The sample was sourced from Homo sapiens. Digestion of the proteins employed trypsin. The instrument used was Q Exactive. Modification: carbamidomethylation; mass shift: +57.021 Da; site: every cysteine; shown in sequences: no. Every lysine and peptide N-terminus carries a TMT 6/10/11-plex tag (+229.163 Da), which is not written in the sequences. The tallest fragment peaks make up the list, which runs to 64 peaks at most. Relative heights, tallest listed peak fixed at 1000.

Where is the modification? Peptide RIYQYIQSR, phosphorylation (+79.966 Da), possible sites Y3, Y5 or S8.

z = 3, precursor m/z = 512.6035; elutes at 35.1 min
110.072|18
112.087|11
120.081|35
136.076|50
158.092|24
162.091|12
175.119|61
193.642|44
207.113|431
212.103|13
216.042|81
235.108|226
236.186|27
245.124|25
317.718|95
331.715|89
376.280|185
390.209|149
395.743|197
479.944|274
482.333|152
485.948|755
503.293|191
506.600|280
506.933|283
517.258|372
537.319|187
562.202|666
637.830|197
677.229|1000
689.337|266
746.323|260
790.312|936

The modified residue is Y5: RIYQY(ph)IQSR. Evidence: b3^2+ at 331.715, b4^2+ at 395.743 and y5 at 746.323. Fits Y5. Does not fit Y3. The ion evidence from y4 at 503.293, b5^2+ at 517.258 and b7^2+ at 637.830 matches a modified Y5 and not a modification on S8.

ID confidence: 0.99
Matched peaks:
  112.087 immonium R-NH3
  136.076 immonium Y
  158.092 y1-NH3
  175.119 y1
  193.642 b1^2+
  216.042 immonium Y(ph)
  245.124 y2-NH3
  331.715 b3^2+
  390.209 y3
  395.743 b4^2+
  479.944 p-H3PO4^3+
  482.333 b2-NH3
  503.293 y4
  506.600 p-H2O^3+
  506.933 p-NH3^3+
  517.258 b5^2+
  637.830 b7^2+
  746.323 y5